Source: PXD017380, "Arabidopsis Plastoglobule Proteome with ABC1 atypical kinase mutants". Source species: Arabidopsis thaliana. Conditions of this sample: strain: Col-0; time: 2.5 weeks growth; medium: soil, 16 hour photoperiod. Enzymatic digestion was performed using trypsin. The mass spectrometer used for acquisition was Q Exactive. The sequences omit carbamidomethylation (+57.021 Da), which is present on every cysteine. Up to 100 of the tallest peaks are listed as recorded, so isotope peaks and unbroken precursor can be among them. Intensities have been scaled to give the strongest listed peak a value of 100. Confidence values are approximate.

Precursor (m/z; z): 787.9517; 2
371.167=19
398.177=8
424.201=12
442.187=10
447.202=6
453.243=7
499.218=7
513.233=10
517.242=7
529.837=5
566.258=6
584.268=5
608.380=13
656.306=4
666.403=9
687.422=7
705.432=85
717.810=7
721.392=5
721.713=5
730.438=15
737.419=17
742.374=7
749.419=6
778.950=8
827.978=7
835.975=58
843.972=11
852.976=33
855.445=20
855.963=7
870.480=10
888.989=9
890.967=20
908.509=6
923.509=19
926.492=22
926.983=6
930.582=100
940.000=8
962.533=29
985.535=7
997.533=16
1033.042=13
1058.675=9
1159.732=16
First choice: DGATATKPKPPPIGPK
Confidence in the match: very strong
Formula: C71H119N19O21 | Matched intensity: 40% | Backbone bonds with an ion: 8 of 15 | Neutral mass: 1573.889 Da | Order not fixed by the main ion series: G2-A3, T4-A5, P11-K16
Annotation:
mz,ion
608.380,y6
705.432,y7 +P
930.582,y9 +PK
1058.675,y10 +K
529.837,y10^2+
1159.732,y11 +T
666.403,y13^2+ +TA
730.438,y15^2+ +GA
742.374,b8
870.480,b9 +K
499.218,b6-H2O
778.950,p-H2O^2+